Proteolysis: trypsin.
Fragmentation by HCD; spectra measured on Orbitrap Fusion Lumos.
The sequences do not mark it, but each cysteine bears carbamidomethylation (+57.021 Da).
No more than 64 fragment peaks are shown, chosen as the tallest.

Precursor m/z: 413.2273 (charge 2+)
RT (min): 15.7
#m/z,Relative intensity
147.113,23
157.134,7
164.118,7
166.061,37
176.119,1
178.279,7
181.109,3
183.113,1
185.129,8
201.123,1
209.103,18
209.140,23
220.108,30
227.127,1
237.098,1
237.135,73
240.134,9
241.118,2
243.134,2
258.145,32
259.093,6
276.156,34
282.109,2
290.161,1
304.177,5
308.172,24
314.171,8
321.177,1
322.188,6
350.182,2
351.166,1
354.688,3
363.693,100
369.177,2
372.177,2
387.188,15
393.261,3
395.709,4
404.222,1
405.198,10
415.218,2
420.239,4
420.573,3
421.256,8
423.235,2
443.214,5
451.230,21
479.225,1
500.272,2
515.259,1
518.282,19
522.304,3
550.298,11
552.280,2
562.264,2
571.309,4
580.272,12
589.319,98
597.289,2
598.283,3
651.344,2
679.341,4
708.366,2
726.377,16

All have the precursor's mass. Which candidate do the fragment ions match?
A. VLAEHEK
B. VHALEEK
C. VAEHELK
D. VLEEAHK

VHALEEK, candidate B. Count of matched b and y ions: 6 for A, 12 for B, 4 for C and 4 for D.

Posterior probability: 99%
Explained peaks:
147.113	y1
157.134	int AL-CO
181.109	int HA-CO
185.129	int AL
209.103	int HA
209.140	a2
237.135	b2
243.134	int LE
258.145	y2-H2O
259.093	int EE
276.156	y2
290.161	b3-H2O
308.172	b3
314.171	int ALE
322.188	int HAL
354.688	y6-H2O^2+
363.693	y6^2+
372.177	int LEE
387.188	y3-H2O
393.261	a4
404.222	precursor-H2O^2+
405.198	y3
421.256	b4
443.214	int ALEE
451.230	int HALE
500.272	y4-H2O
518.282	y4
522.304	a5
550.298	b5
571.309	y5-H2O
589.319	y5
651.344	a6
679.341	b6
708.366	y6-H2O
726.377	y6